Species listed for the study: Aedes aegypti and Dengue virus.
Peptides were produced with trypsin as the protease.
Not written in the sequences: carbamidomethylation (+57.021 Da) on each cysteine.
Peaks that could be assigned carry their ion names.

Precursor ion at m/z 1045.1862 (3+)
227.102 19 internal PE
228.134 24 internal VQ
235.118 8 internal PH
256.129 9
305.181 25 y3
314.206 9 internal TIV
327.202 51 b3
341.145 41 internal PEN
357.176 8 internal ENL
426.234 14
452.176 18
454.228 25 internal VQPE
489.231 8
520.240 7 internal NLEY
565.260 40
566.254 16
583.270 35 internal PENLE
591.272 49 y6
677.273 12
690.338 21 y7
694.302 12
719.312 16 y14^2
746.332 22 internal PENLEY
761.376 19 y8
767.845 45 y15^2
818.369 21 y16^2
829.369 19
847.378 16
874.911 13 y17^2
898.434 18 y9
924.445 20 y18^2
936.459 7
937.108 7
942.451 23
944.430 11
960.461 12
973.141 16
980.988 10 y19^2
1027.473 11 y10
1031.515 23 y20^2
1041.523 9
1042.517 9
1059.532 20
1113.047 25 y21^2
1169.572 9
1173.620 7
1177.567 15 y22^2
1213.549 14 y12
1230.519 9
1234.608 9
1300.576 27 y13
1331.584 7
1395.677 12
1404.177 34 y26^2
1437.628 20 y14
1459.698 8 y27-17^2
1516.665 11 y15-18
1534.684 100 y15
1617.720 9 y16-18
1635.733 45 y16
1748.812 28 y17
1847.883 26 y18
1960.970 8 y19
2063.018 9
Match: VVQPENLEYTIVITPHSGEEHAVGNDTGK
Certainty: 99%
Modifications: none | Elemental formula: C136H213N37O48 | Monoisotopic mass: 3132.5364 Da | Precursor error: +0.1 ppm | Intensity explained: 73% | Backbone bonds with an ion: 18 of 28 | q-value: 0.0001 | Measured neutral mass: 3132.537 Da | Residues the ladder does not order: V1-Q3, P4-L7, G18-E19, G24-D26, T27-K29